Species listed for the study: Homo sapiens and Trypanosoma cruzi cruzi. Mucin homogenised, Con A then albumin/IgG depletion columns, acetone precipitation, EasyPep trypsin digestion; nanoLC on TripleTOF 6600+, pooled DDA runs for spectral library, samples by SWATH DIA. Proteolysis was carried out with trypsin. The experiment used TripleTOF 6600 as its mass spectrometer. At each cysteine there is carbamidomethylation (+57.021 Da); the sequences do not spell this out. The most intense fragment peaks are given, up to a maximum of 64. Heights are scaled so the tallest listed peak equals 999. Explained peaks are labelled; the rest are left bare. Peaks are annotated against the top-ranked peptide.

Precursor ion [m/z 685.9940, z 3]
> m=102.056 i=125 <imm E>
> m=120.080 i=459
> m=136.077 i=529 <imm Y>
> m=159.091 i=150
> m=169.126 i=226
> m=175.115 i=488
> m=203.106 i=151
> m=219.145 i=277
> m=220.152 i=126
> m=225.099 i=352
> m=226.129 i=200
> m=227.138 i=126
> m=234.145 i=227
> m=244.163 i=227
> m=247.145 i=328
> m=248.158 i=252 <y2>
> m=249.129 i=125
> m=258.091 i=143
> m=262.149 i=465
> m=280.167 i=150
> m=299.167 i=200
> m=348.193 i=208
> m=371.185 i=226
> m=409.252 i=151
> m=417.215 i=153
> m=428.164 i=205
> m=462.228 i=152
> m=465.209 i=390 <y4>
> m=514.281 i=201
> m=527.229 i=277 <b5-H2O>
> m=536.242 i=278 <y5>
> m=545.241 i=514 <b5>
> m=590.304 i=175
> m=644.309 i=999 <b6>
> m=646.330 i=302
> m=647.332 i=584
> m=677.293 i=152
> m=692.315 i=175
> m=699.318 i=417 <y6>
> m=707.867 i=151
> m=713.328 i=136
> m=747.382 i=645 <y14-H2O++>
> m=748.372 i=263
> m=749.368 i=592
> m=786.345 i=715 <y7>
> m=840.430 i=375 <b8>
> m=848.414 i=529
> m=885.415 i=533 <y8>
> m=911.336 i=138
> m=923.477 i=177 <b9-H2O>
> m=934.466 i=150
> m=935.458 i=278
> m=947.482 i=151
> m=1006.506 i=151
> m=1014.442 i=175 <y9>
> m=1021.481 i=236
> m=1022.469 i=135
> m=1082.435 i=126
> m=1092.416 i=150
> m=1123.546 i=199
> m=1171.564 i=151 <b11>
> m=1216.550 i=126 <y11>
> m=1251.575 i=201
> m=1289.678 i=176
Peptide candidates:
* VPCSTVPVTTEVSYAGCTK (prob. 0.99)
Formula: C87H142N22O31S2
Error: -2.5 ppm
Bonds covered: 10 of 18
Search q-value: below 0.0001
Species: Homo sapiens
Precursor neutral mass: 2054.960 Da
Residues whose order the peaks leave open: V1-T5, P7-V8, G16-C17, T18-K19